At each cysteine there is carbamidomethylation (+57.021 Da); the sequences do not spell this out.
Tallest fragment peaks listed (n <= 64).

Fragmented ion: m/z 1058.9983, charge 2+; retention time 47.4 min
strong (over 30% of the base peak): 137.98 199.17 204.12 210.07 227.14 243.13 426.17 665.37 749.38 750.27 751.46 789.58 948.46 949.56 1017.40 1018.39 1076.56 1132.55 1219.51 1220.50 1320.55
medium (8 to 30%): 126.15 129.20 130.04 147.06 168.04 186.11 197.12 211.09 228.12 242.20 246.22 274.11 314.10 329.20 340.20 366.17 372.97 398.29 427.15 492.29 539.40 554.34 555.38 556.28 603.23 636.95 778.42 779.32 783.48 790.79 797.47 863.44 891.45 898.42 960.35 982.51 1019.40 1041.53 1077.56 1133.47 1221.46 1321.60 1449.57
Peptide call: LLIQAEQ[Deamidated]TSDGPNPCDMVK [0.95]
Monoisotopic mass: 2115.9817 Da
Precursor mass error: +0.2 ppm
Cleavages seen: 14 of 18
From protein: Voltage-dependent calcium channel subunit alpha-2/delta-1 (CACNA2D1, P54289)
Location: 1030-1048
Stretches of unproven order: Q4-A5, P14-C15, D16-M17
Labelled peaks:
130.04: y1-NH3
147.06: y1
199.17: a2
227.14: b2
246.22: y2
340.20: b3
492.29: y4
539.40: b5
749.38: y6
750.27: y6 isotope
797.47: b7
863.44: y7
898.42: b8
960.35: y8
1017.40: y9
1018.39: y9 isotope
1132.55: y10
1133.47: y10 isotope
1219.51: y11
1220.50: y11 isotope
1320.55: y12
1321.60: y12 isotope
1449.57: y13

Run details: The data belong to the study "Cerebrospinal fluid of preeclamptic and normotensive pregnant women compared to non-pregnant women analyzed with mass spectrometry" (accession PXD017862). The sample was prepared from Homo sapiens. CSF (1 mL) taken before anesthetic administration, centrifuged within one hour, stored at -80 °C; label-free LC-MS/MS on an Orbitrap Fusion Lumos. Sample conditions: material: cerebrospinal fluid; clinical group: non-pregnant. Protein digestion was performed with trypsin. How were the spectra acquired? On Orbitrap Fusion Lumos, using HCD. Fragment masses are of low resolution, good to about 0.5 m/z.